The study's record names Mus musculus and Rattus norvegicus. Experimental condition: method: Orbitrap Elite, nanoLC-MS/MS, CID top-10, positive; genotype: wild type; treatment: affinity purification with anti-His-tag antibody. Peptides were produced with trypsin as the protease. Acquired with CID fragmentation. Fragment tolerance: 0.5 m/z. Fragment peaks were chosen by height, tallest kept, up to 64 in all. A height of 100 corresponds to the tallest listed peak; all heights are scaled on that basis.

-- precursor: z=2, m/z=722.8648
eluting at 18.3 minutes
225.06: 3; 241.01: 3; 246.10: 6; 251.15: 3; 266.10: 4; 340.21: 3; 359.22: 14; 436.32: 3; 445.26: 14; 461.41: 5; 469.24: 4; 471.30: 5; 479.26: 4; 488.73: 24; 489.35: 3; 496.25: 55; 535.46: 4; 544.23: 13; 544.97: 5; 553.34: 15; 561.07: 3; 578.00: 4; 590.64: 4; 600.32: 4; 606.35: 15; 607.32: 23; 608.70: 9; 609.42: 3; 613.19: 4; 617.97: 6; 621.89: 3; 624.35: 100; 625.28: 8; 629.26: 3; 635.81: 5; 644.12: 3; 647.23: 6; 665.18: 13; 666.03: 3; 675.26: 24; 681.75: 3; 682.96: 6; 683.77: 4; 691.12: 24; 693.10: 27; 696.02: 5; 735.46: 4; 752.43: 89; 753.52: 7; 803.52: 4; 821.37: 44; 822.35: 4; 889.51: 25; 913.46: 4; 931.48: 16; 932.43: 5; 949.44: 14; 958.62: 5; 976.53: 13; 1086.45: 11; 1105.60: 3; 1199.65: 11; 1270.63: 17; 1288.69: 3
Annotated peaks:
246.10,y2
359.22,y3
496.25,y4
624.35,y5
752.43,y6
889.51,y7
445.26,y7 2+
976.53,y8
488.73,y8 2+
1105.60,y9
553.34,y9 2+
617.97,y10 2+
340.21,b3
469.24,b4
821.37,b7
949.44,b8
1086.45,b9
1199.65,b10
1270.63,b11
479.26,y4-NH3
606.35,y5-H2O
607.32,y5-NH3
735.46,y6-NH3
958.62,y8-H2O
675.26,b6-H2O
931.48,b8-H2O
544.23,b9 2+ or y9-H2O 2+
625.28,y5 isotope
753.52,y6 isotope
822.35,b7 isotope
Potential peptides:
1. (-17.03)-QVEESHKQHLAR | 99%
Formula: C61H97N21O20 | Precursor mass error: -4.7 ppm | Intensity explained: 76% | Cleavages seen: 10 of 11 | Stretches of unproven order: Q1-V2